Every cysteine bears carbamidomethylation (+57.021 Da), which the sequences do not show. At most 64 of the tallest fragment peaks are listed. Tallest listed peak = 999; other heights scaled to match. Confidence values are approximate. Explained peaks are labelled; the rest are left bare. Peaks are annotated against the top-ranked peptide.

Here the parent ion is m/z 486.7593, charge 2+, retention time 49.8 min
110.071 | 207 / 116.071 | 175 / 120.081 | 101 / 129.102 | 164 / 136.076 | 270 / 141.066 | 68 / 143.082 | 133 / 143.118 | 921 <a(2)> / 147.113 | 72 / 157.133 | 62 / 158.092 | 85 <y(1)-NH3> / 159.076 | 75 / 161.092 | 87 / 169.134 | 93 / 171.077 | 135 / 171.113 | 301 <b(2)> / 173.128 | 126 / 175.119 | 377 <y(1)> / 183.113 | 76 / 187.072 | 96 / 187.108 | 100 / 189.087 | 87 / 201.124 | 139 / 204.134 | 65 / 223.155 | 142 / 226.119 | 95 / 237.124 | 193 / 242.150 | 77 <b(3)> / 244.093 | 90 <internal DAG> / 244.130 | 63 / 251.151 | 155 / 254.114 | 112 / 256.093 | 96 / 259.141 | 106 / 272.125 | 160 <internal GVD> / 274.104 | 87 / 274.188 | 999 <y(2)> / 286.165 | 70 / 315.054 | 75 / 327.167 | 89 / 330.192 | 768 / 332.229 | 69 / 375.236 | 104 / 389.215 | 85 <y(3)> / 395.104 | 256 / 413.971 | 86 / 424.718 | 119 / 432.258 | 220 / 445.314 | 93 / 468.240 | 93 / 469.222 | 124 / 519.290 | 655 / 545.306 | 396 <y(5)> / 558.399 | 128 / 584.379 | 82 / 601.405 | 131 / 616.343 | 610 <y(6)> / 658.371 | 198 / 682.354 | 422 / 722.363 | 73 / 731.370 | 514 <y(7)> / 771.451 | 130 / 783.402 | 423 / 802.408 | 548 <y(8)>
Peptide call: GLADAGVDVR, confident
Modifications: none; Matched intensity: 40%; Backbone bonds with an ion: 7 of 9; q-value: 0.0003; Residues the ladder does not order: G1-L2, G6-V7

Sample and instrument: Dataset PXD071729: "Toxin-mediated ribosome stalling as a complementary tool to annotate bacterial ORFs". Species sampled: Mycobacterium tuberculosis H37Rv. Peptides were produced with trypsin as the protease. Instrument used: Orbitrap Eclipse.